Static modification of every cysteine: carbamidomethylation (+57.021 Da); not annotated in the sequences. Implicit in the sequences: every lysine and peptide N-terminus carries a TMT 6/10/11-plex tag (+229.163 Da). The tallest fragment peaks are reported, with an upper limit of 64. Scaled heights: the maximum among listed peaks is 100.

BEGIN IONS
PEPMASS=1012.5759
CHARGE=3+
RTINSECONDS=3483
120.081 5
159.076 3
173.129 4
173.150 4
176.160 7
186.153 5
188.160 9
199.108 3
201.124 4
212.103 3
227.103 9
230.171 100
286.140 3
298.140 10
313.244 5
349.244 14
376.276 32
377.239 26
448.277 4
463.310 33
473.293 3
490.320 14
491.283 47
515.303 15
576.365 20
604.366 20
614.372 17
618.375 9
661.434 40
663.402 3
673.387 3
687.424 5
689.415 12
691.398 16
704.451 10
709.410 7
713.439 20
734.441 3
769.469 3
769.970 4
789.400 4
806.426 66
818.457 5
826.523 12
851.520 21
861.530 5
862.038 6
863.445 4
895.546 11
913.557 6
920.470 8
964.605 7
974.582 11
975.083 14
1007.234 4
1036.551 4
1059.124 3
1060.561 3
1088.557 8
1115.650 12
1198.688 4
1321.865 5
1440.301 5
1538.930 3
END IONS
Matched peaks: 376.276 [y1 +K]; 463.310 [y2 +S]; 704.451 [y4 +QI]; 851.520 [y5 +F]; 964.605 [y6 +I]; 1321.865 [y7 +K]; 661.434 [y7(2+)]; 769.469 [y9(2+) +TD]; 861.530 [y11(2+) +AI]; 974.582 [y13(2+) +PE]; 1115.650 [y17(2+)]; 377.239 [b1 +F]; 491.283 [b2 +N]; 604.366 [b3 +I]; 691.398 [b4 +S]; 806.426 [b5 +N(deam)]; 863.445 [b6 +G]; 920.470 [b7 +G]; 1088.557 [b9 +PA]; 1036.551 [b16(2+)]; 687.424 [y4-NH3]; 673.387 [b4-H2O]; 789.400 [b5-NH3]; 349.244 [a1]; 663.402 [a4]; 1060.561 [a9]; 173.129 [internal-IS-CO]; 199.108 [internal-PE-CO]; 201.124 [internal-IS]; 212.103 [internal-GGP]; 227.103 [internal-PE]; 298.140 [internal-APE]; 473.293 [internal-DK]; 120.081 [imm. F]; 230.171 [tag ion]; 769.970 [y9(2+) M+1]; 862.038 [y11(2+) M+1]; 975.083 [y13(2+) M+1]
Best hit: FNISN(deam)GGPAPEAITDKIFQISK
ID confidence: 0.99
Formula: C130[13C]12H226N29[15N]3O40
Calculated mass: 3034.6948 Da
Explained intensity: 73%
Bonds covered: 16 of 21
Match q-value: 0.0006
Organism: Mus musculus
Precursor neutral mass: 3034.706 Da
Stretches of unproven order: P8-A9, P10-E11, A12-I13, T14-D15, Q19-I20

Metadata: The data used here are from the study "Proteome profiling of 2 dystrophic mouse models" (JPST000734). This one is from Mus musculus. Experimental condition: strain: C57BL/6 background; material: tibialis anterior muscle; health: mixed: healthy and Duchenne muscular dystrophy models; time: 80 weeks of age; multiplexed genotypes: wild type, mdx, mdx52 (3 mice each); fraction: IEF fraction 43. The protease here was trypsin. Acquisition: HCD on Q Exactive.